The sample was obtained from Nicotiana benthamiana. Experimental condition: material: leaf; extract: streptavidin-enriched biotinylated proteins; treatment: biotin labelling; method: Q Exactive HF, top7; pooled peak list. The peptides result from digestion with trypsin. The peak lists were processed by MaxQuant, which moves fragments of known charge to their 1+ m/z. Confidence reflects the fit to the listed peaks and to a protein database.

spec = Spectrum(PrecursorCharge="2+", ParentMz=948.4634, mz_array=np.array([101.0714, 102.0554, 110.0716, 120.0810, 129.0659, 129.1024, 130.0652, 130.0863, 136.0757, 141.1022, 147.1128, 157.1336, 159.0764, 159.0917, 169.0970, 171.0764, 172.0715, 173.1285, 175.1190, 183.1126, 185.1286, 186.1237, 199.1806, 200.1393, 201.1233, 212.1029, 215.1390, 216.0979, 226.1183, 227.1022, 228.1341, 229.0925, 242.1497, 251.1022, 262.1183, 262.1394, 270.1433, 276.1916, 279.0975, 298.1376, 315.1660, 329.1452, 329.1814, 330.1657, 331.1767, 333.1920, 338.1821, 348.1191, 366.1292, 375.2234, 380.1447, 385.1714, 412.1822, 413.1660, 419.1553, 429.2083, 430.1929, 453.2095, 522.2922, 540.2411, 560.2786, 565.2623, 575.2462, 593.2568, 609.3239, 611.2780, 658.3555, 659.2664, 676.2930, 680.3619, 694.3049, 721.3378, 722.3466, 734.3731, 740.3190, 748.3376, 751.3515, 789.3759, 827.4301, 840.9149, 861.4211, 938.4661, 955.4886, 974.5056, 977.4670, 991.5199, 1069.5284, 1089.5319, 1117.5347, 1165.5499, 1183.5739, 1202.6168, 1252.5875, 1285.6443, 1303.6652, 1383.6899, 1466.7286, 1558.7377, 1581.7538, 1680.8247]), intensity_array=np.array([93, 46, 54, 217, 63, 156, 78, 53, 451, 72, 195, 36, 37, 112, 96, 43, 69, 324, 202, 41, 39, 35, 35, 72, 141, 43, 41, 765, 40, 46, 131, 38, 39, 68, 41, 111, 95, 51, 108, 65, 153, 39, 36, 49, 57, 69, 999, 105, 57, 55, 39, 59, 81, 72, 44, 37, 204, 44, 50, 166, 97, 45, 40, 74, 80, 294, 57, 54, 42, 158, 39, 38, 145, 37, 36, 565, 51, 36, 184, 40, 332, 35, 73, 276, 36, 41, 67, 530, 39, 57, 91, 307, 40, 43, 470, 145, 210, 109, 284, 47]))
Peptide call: TNVDYTIDLLHASDYR, 0.99
Precursor mass error: +3.2 ppm | Explained intensity: 62% | Cleavages seen: 14 of 15 | Neutral mass: 1894.912 Da
Fragment ions: [(110.0716, "imm. H"), (136.0757, "imm. Y"), (159.0764, "int. AS"), (175.1190, "y(1)"), (215.1390, "int. TI"), (216.0979, "b(2)"), (251.1022, "int. DY-CO"), (279.0975, "int. DY"), (298.1376, "b(3)-NH3"), (315.1660, "b(3)"), (329.1452, "int. NVD"), (330.1657, "int. TID"), (338.1821, "y(2)"), (348.1191, "int. SDY-H2O"), (366.1292, "int. SDY"), (380.1447, "int. DYT"), (412.1822, "b(4)-H2O"), (413.1660, "b(4)-NH3"), (430.1929, "b(4)"), (453.2095, "y(3)"), (540.2411, "y(4)"), (565.2623, "a(5)"), (575.2462, "b(5)-H2O"), (593.2568, "b(5)"), (611.2780, "y(5)"), (676.2930, "b(6)-H2O"), (694.3049, "b(6)"), (748.3376, "y(6)"), (789.3759, "b(7)-H2O"), (840.9149, "y(14)++"), (861.4211, "y(7)"), (974.5056, "y(8)"), (1089.5319, "y(9)"), (1202.6168, "y(10)"), (1285.6443, "b(11)"), (1303.6652, "y(11)"), (1466.7286, "y(12)"), (1558.7377, "b(14)"), (1581.7538, "y(13)"), (1680.8247, "y(14)")]